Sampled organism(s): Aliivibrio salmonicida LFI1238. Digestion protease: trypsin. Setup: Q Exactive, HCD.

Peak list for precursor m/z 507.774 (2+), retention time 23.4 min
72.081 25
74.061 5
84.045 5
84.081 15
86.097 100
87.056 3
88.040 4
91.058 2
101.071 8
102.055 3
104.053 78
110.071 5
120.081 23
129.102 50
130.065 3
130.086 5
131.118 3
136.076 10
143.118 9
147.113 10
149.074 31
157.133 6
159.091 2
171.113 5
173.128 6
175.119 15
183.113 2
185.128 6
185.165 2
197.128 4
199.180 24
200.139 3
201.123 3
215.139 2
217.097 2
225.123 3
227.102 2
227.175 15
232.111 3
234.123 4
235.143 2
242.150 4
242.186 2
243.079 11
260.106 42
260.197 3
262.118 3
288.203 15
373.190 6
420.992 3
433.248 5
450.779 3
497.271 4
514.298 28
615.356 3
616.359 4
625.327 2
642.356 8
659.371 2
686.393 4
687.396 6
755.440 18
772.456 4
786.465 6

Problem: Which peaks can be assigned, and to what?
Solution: {"imm. E-H2O": 84.045, "imm. L/I": 86.097, "imm. Q": 101.071, "imm. E": 102.055, "imm. M": 104.053, "y1": 175.119, "int. PE": 227.102, "a2": 232.111, "int. QL": 242.150, "b2-NH3": 243.079, "b2": 260.106, "y2": 288.203, "b3": 373.190, "y7-H2O++": 433.248, "y4-NH3": 497.271, "y4": 514.298, "y5-NH3": 625.327, "y5": 642.356, "y6": 755.440}

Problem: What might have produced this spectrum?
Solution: MQLQPELR (0.99)